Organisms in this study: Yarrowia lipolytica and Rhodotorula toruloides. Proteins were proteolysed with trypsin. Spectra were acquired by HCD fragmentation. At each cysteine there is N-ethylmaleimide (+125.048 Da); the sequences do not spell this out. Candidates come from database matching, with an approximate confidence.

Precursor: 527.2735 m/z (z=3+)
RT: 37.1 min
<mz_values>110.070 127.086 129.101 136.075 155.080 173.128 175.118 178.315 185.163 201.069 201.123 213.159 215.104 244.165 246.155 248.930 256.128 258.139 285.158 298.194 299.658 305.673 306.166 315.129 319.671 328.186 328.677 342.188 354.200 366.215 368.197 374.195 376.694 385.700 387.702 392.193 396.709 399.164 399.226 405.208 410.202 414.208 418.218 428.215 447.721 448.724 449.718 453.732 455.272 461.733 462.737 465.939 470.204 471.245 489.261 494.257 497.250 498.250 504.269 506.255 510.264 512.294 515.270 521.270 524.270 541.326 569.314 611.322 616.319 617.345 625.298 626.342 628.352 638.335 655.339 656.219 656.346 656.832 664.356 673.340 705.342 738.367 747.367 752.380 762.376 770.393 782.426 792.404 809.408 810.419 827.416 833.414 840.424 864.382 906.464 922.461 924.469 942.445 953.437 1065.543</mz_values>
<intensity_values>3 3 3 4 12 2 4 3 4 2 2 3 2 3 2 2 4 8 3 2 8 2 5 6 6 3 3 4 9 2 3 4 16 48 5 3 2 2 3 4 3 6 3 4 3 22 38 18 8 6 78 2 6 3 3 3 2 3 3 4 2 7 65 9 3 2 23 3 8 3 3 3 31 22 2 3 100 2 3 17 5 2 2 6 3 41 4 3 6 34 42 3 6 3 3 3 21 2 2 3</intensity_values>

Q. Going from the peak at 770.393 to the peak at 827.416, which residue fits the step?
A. Gap of 57.023 observed, consistent with residue mass 57.021 for glycine (G).

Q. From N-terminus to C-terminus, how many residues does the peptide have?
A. The peptide has 17 residues.

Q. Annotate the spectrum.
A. 127.09 internal-PG-CO | 155.08 internal-PG | 175.12 y1 | 256.13 internal-PGT | 258.14 y4^2+ | 285.16 b7^2+ | 299.66 y5-H2O^2+ | 319.67 b8-H2O^2+ | 328.68 b8^2+ | 342.19 b4 | 368.20 b9-H2O^2+ | 376.69 y7-H2O^2+ | 385.70 y7^2+ | 396.71 b10-H2O^2+ | 405.21 y8-H2O^2+ | 410.20 internal-PGPGT | 414.21 y8^2+ | 418.22 y3 | 453.73 y9-H2O^2+ | 455.27 b5 | 462.74 y9^2+ | 497.25 y10-H2O^2+ | 498.25 y4-NH3 | 506.26 y10^2+ | 512.29 b6 | 515.27 y4 | 521.27 prec-H2O^3+ | 524.27 b13-H2O^2+ | 569.31 b7 | 616.32 y5 | 628.35 a8 | 638.34 b8-H2O | 655.34 y14^2+ | 656.35 b8 | 673.34 y6 | 752.38 y7-H2O | 770.39 y7 | 782.43 a10 | 792.40 b10-H2O | 809.41 y8-H2O | 810.42 b10 | 827.42 y8 | 906.46 y9-H2O | 924.47 y9 | 1065.54 b13

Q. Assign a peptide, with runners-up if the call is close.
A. RGGALGGSPGPGTPGWR
How sure: confident